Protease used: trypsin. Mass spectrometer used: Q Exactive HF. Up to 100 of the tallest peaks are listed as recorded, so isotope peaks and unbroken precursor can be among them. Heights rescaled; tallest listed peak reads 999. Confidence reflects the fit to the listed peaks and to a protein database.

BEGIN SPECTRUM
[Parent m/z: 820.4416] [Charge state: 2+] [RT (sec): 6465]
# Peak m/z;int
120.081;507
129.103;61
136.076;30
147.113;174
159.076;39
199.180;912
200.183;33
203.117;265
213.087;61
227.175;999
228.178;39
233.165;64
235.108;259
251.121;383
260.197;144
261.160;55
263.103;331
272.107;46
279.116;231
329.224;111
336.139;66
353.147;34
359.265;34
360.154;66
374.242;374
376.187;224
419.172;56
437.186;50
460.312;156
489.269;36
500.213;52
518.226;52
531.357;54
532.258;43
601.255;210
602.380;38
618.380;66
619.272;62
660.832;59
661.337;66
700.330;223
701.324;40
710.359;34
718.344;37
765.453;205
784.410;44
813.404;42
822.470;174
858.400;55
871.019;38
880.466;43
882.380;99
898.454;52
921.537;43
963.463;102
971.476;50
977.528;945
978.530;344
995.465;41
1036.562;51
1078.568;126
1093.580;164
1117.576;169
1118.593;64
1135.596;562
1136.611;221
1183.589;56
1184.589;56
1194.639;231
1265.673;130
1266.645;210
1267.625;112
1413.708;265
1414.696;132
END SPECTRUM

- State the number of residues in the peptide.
  The peptide has 15 residues.

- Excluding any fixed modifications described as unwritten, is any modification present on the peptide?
  No, nothing to report.

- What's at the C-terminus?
  It is lysine (K).

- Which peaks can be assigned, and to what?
  147.113 y1, 260.197 y2, 359.265 y3, 460.312 y4, 531.357 y5, 618.380 y6, 765.453 y7, 880.466 y8, 977.528 y9, 489.269 y9++, 1078.568 y10, 1135.596 y11, 1266.645 y12, 1413.708 y13, 227.175 b2, 374.242 b3, 129.103 y1-H2O, 1117.576 y11-H2O, 199.180 a2, 159.076 internal GT, 213.087 internal PD, 233.165 internal IF-CO, 235.108 internal FS, 251.121 internal FM-CO, 261.160 internal IF, 263.103 internal DF, 279.116 internal FM, 336.139 internal FMG, 360.154 internal PDF, 437.186 internal FMGT, 518.226 internal PDFSA, 619.272 internal PDFSAT, 120.081 imm F, 200.183 a2 isotope, 228.178 b2 isotope, 978.530 y9 isotope

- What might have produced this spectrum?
  LIFMGTPDFSATVLK (confidence 0.99)

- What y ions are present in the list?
  y1, y2, y3, y4, y5, y6, y7, y8, y9, y10, y11, y12 and y13.

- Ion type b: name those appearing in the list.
  b2 and b3.

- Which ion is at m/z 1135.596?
  Ion: y11. m/z: 1135.596. Corresponds to the last 11 residues (GTPDFSATVLK), charge 1+.